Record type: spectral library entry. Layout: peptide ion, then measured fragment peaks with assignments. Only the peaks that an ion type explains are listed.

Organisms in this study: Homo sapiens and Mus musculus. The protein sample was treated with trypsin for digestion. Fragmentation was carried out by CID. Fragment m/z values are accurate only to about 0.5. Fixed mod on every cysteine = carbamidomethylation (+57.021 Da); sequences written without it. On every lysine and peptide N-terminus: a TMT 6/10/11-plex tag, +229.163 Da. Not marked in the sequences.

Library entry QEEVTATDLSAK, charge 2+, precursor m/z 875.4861
1. [330.35,3] a1
2. [358.25,12] b1
3. [376.23,24] y1
4. [447.43,10] y2
5. [459.37,5] a2
6. [487.32,21] b2
7. [534.36,30] y3
8. [588.37,8] a3
9. [599.25,2] b3-NH3
10. [616.29,50] b3
11. [629.47,4] y4-H2O
12. [647.49,94] y4
13. [648.34,8] y4 M+1
14. [687.41,5] a4
15. [715.40,46] b4
16. [716.32,2] b4 M+1
17. [762.46,22] y5
18. [798.34,11] b5-H2O
19. [799.27,4] b5-H2O M+1
20. [816.40,29] b5
21. [817.42,3] b5 M+1
22. [863.58,26] y6
23. [866.55,33] parent-H2O++
24. [887.51,14] b6
25. [934.48,28] y7
26. [935.53,2] y7 M+1
27. [970.51,2] b7-H2O
28. [988.59,11] b7
29. [1017.65,4] y8-H2O
30. [1035.62,53] y8
31. [1036.66,4] y8 M+1
32. [1085.46,2] b8-H2O
33. [1103.56,100] b8
34. [1116.56,5] y9-H2O
35. [1134.66,27] y9
36. [1135.76,2] y9 M+1
37. [1188.67,2] a9
38. [1216.55,13] b9
39. [1217.36,3] b9 M+1
40. [1245.74,2] y10-H2O
41. [1263.77,21] y10
42. [1285.69,4] b10-H2O
43. [1303.62,12] b10
44. [1356.61,10] b11-H2O
45. [1374.71,12] b11
46. [1392.81,21] y11
47. [1393.94,5] y11 M+1
How sure: very strong, 99%